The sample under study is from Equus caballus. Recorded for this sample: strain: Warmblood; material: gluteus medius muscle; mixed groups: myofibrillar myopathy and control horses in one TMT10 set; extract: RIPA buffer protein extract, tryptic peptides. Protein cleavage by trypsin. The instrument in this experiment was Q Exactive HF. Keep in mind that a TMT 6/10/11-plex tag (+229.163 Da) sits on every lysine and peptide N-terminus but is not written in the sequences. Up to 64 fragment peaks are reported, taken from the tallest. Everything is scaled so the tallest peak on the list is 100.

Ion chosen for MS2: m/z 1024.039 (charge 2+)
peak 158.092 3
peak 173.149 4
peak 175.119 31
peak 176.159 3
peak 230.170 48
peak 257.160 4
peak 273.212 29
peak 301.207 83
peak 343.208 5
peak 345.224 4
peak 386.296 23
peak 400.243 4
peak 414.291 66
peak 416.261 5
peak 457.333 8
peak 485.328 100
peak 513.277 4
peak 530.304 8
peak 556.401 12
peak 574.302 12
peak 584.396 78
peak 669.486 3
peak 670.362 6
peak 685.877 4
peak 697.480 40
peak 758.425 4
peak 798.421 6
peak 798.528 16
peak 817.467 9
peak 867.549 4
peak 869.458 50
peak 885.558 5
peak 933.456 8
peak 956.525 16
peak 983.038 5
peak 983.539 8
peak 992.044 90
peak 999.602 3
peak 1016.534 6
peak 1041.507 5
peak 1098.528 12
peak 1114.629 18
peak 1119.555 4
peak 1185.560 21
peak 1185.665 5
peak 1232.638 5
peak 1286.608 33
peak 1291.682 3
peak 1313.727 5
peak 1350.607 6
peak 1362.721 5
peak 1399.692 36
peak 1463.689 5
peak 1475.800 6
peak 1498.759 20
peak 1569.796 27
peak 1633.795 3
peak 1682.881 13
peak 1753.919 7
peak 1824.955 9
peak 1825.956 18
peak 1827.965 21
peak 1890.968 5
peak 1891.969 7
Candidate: AIAVLTSGGDAQGM(+15.99)NAAVR
Est. probability: 0.99
Other contenders: none
Mods: oxidation on M14; Source protein: ATP-dependent 6-phosphofructokinase, muscle type (PFKM, Q867C9); Protein positions: 17-35; Species: Equus caballus
Peak labels:
m/z 175.12: y1
m/z 345.22: y3
m/z 416.26: y4
m/z 530.30: y5
m/z 933.46: y9
m/z 1350.61: y14
m/z 1463.69: y15
m/z 1633.80: y17
m/z 301.21: b1
m/z 414.29: b2
m/z 485.33: b3
m/z 584.40: b4
m/z 697.48: b5
m/z 798.53: b6
m/z 885.56: b7
m/z 999.60: b9
m/z 1114.63: b10
m/z 1185.67: b11
m/z 1313.73: b12
m/z 158.09: y1-NH3
m/z 257.16: y2-NH3
m/z 513.28: y5-NH3
m/z 670.36: y7-CH4SO
m/z 798.42: y8-CH4SO
m/z 869.46: y9-CH4SO
m/z 1041.51: y11-CH4SO
m/z 1098.53: y12-CH4SO
m/z 1185.56: y13-CH4SO
m/z 1286.61: y14-CH4SO
m/z 1399.69: y15-CH4SO
m/z 1498.76: y16-CH4SO
m/z 1569.80: y17-CH4SO
m/z 1682.88: y18-CH4SO
m/z 867.55: b7-H2O
m/z 273.21: a1
m/z 386.30: a2
m/z 457.33: a3
m/z 556.40: a4
m/z 669.49: a5
m/z 992.04: precursor-CH4SO(2+)
m/z 230.17: tag ion